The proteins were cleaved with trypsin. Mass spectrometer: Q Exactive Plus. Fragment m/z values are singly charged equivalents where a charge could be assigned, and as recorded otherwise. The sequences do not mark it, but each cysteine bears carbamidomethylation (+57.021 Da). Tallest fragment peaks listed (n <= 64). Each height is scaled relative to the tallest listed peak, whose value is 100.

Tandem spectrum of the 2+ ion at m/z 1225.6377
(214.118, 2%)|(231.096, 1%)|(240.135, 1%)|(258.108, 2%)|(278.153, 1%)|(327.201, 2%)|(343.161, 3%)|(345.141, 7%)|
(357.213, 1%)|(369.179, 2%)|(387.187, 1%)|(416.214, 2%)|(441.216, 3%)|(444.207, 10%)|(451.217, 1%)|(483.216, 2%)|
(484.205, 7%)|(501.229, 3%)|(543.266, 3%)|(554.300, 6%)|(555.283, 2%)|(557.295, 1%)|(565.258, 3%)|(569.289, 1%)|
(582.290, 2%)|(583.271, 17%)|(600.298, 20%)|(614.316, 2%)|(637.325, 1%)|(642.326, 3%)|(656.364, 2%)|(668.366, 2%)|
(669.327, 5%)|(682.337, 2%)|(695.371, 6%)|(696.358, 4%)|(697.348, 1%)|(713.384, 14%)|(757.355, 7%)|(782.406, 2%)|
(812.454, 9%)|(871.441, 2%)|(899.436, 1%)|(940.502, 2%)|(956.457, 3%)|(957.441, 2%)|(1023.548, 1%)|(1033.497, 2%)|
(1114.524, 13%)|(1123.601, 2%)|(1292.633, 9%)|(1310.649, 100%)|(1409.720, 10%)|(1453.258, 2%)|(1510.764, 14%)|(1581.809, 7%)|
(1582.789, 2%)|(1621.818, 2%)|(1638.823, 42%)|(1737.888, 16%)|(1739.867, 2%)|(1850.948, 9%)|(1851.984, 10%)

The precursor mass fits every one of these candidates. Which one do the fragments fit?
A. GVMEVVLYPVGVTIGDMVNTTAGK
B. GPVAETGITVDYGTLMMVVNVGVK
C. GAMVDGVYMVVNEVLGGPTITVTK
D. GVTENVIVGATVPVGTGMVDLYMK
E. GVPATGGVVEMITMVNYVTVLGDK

Answer: D, GVTENVIVGATVPVGTGMVDLYMK.

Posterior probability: 99%
Fragment matches:
mz,ion
214.118,int. NV
231.096,int. TE
240.135,b3-H2O+
278.153,y2+
327.201,int. NVI
343.161,int. ENV
345.141,int. TEN
369.179,b4-H2O+
387.187,b4+
441.216,y3+
444.207,int. VTEN
483.216,b5-H2O+
484.205,b5-NH3+
501.229,b5+
554.300,y4+
582.290,b6-H2O+
583.271,b6-NH3+
600.298,b6+
669.327,y5+
695.371,b7-H2O+
696.358,b7-NH3+
713.384,b7+
812.454,b8+
899.436,y7+
940.502,b10+
956.457,y8+
1023.548,b11-H2O+
1114.524,y10+
1123.601,b12-NH3+
1292.633,y12-H2O+
1310.649,y12+
1409.720,y13+
1510.764,y14+
1581.809,y15+
1638.823,y16+
1737.888,y17+